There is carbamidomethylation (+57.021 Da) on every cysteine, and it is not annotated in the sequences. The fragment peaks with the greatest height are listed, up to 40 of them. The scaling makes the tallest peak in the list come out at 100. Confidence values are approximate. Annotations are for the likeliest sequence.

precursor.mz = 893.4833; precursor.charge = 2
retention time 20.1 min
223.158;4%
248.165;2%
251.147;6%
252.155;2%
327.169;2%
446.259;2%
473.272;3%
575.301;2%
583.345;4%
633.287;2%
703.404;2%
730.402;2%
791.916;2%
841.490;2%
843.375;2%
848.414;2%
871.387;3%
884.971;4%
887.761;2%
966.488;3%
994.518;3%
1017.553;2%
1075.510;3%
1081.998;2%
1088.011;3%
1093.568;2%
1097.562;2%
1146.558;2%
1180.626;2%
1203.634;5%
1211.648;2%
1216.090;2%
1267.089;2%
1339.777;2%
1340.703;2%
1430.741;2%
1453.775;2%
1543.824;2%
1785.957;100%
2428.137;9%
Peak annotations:
446.259	y4
575.301	y5
703.404	y6
1075.510	y9
1203.634	y10
1430.741	y12
1543.824	y13
583.345	b5
1211.648	b10
1340.703	b11
1453.775	b12
791.916	b13²⁺
884.971	precursor-NH3²⁺
1785.957	precursor
Putative peptide: LEINLKNEEKELEGK - high, 99%
PTMs: none; Elemental formula: C77H132N20O28; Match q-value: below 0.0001

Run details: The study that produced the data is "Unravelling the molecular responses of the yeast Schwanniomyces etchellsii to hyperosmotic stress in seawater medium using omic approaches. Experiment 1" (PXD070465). Recorded for this sample: organism: Schwanniomyces etchellsii; strain: CECT 11406; material: yeast cells. The digestion used trypsin. Acquisition was done on TripleTOF 6600+.